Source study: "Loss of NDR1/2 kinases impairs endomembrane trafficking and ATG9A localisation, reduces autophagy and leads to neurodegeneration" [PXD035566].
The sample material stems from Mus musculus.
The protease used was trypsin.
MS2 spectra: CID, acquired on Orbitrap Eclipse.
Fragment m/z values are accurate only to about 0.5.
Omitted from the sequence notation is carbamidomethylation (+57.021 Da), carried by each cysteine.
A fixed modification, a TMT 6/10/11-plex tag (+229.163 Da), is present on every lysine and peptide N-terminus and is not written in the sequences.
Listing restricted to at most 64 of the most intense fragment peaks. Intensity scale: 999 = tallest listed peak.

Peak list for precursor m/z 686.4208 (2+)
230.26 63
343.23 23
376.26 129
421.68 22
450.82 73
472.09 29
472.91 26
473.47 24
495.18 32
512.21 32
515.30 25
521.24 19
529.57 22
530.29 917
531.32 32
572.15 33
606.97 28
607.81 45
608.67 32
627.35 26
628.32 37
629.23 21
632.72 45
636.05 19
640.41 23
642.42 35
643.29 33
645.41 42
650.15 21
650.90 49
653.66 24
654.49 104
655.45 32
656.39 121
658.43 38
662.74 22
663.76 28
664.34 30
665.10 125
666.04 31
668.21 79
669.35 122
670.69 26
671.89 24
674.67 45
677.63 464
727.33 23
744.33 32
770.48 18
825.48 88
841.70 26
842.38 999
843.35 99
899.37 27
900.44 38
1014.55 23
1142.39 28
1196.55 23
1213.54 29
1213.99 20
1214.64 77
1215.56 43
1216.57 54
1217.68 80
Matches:
1. LERVDGPK - high, 99%
Calculated monoisotopic mass: 1370.8287 Da | Mass error: -1.2 ppm | Share of listed intensity explained: 59% | Bonds covered: 7 of 7 | Observed mass: 1370.827 Da
Fragment matches:
| m/z | ion |
|---|---|
| 376.26 | y1+ |
| 530.29 | y3+ |
| 645.41 | y4+ |
| 744.33 | y5+ |
| 900.44 | y6+ |
| 515.30 | y7++ |
| 343.23 | b1+ |
| 842.38 | b5+ |
| 899.37 | b6+ |
| 512.21 | y3-H2O+ |
| 627.35 | y4-H2O+ |
| 825.48 | b5-NH3+ |
| 677.63 | prec-H2O++ |
| 531.32 | y3+ isotope |
| 843.35 | b5+ isotope |